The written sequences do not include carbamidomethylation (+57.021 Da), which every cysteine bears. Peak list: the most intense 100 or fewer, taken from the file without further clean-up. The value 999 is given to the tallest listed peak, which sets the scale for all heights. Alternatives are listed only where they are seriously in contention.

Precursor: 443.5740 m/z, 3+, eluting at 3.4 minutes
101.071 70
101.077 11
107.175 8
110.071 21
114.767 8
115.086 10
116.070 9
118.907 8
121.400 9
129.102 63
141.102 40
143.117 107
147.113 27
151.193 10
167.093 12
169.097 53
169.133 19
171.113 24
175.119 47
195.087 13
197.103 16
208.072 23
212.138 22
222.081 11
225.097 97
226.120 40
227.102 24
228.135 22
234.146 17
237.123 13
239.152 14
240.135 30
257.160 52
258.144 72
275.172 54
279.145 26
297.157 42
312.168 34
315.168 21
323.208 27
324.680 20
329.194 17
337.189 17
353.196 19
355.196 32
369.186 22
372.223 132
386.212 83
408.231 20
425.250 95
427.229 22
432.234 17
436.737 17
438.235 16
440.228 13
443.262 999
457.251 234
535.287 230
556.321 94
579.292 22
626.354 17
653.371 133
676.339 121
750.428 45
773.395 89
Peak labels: 175.119: y1 +R, 329.194: y3 +PG, 386.212: y4 +G, 457.251: y5 +A, 556.321: y6 +V, 653.371: y7 +P, 750.428: y8 +P, 225.097: b2 +SH, 353.196: b3 +K, 579.292: b5 +PE, 676.339: b6 +P, 773.395: b7 +P, 436.737: b8^2+ +V, 312.168: y3-17, 369.186: y4-17, 440.228: y5-17, 432.234: b4-18, 197.103: a2, 143.117: int(VA-28), 171.113: int(VA), 226.120: int(AGP), 227.102: int(PE), 228.135: int(VAG), 337.189: int(KPE-18), 355.196: int(KPE), 110.071: Imm-H
Interpretation: SHKPEPPVAGPGR
How sure: confident, 99%
Other candidates: -
Molecular formula: C58H93N19O17 | Theoretical neutral mass: 1327.6997 Da | Precursor error: +0.4 ppm | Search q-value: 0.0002 | Neutral mass: 1327.700 Da | Residues the ladder does not order: S1-H2, P4-E5, P11-G12

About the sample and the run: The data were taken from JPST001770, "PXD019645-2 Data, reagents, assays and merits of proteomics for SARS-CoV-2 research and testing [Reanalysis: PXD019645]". Digestion: trypsin. Source instrument: Orbitrap Fusion Lumos.